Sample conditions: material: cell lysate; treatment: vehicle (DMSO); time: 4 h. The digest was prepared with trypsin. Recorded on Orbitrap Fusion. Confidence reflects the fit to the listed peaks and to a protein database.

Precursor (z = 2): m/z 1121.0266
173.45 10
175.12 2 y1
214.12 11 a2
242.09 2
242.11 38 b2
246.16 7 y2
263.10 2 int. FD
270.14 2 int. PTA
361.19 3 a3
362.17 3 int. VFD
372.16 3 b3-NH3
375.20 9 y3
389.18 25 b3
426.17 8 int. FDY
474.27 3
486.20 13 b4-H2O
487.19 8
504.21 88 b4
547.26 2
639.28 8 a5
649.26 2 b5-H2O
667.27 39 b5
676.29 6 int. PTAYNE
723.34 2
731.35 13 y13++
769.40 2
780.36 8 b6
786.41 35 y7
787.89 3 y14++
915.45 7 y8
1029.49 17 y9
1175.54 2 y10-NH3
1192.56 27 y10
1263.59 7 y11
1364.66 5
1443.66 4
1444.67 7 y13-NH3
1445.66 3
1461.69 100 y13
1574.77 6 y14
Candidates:
* [+27.9949]-NVFDYLPTAYNEPTNVEAR: 85%
Theoretical neutral mass: 2240.0386 Da | Intensity explained: 93% | Cleavages seen: 13 of 18 | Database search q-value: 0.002 | Order not shown by the fragments: N1-V2, P7-T8, P13-V16